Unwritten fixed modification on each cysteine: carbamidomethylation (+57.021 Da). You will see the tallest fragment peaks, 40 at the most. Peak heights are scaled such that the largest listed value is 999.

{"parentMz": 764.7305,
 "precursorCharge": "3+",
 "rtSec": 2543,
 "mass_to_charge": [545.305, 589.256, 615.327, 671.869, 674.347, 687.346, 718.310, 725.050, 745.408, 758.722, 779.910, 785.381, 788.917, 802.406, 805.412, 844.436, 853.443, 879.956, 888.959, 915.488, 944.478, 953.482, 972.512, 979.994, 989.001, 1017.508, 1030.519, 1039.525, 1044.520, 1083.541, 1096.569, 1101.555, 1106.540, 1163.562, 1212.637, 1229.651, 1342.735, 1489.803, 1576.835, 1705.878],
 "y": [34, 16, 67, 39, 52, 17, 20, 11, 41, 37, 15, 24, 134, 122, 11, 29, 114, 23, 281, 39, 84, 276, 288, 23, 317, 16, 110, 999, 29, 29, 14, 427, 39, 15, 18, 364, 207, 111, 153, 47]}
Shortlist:
1. TLTAEAESFLKEGIQEQLER: high, 99%
PTMs: none; Molecular formula: C99H162N26O36; Calculated mass: 2291.1645 Da; Precursor error: +2.3 ppm; Protein match: ATP synthase subunit alpha, chloroplastic (atpA, P56757)
Fragment matches: y_4 = 545.305, y_10²⁺ = 615.327, y_11²⁺ = 671.869, y_5 = 674.347, y_12²⁺ = 745.408, p-H2O³⁺ = 758.722, y_13-H2O²⁺ = 779.910, y_13²⁺ = 788.917, y_6 = 802.406, y_14-H2O²⁺ = 844.436, y_14²⁺ = 853.443, y_15-H2O²⁺ = 879.956, y_15²⁺ = 888.959, y_7 = 915.488, y_16-H2O²⁺ = 944.478, y_16²⁺ = 953.482, y_8 = 972.512, y_17-H2O²⁺ = 979.994, y_17²⁺ = 989.001, y_18-H2O²⁺ = 1030.519, y_18²⁺ = 1039.525, y_9-H2O = 1083.541, y_9 = 1101.555, y_10 = 1229.651, y_11 = 1342.735, y_12 = 1489.803, y_13 = 1576.835, y_14 = 1705.878

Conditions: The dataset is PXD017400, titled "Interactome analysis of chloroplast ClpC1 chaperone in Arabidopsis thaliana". The sample was sourced from Arabidopsis thaliana. In vivo substrate trapping of the chloroplast chaperone CLPC1 in Arabidopsis thaliana. Rosette leaf extracts from plants expressing STREPII-tagged CLPC1 wild type or a Walker B trap mutant were affinity purified and analysed by gel-slice LC-MS/MS to find enriched interactors. Sample details: material: rosette leaf, StrepTactin affinity eluate. Digestion enzyme: trypsin. Measurements were performed with Q Exactive as the instrument.